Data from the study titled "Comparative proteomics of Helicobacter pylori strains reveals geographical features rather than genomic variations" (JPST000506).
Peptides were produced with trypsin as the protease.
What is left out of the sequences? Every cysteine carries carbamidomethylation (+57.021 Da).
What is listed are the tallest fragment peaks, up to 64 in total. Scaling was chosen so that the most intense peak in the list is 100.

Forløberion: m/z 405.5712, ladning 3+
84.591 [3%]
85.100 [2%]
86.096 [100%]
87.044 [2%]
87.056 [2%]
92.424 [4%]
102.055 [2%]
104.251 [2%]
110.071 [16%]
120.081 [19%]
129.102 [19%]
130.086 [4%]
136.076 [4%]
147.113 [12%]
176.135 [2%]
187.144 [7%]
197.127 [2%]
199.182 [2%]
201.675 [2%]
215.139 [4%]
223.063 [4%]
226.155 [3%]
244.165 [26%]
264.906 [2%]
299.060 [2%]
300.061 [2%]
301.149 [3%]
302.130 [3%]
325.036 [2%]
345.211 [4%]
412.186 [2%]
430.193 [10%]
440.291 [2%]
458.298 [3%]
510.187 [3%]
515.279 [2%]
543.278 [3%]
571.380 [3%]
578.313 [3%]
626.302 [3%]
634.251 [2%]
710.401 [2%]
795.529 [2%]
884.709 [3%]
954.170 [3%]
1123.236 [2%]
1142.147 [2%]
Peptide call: KGDEITLLTPK - 70% or KGDEITILTPK - 25%
The sequence fits with Ile and with Leu.
Annotated peaks, assuming the first:
immonium L/I 86.096
immonium E 102.055
y1-H2O 129.102
y1-NH3 130.086
y1 147.113
IT-CO internal 187.144
IT-H2O internal 197.127
IT internal 215.139
y2-H2O 226.155
y2 244.165
b3 301.149
y3 345.211
b4-H2O 412.186
b4 430.193
y4-H2O 440.291
y4 458.298
a5 515.279
b5 543.278
y5 571.380
b6-H2O 626.302